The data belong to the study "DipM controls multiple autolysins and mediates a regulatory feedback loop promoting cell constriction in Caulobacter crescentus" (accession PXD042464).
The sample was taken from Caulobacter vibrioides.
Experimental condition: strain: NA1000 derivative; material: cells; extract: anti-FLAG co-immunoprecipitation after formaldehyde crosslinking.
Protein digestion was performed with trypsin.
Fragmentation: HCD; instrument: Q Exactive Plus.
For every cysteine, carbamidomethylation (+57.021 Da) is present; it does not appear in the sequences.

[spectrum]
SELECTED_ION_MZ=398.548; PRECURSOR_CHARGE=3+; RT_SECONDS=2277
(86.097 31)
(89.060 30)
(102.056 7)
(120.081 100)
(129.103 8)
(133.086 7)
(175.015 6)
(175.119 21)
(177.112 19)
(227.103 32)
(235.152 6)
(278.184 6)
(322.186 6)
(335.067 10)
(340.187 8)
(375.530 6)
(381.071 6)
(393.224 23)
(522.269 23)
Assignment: GKPEIFEAFR
Confidence in the match: 0.90
Competing matches: none found
Cleavages seen: 4 of 9 | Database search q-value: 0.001 | Protein match: Multifunctional fatty acid oxidation complex subunit alpha FadJ (fadJ, A0A0H3CEI3) | Residues: 219-228 | Organism: Caulobacter vibrioides | Residues whose order the peaks leave open: G1-F6
Labelled peaks: imm(L/I) 86.097; imm(E) 102.056; imm(F) 120.081; b3-H2O 2+ 133.086; y1 175.119; internal PE 227.103; y2 322.186; internal PEI 340.187; y3 393.224; y4 522.269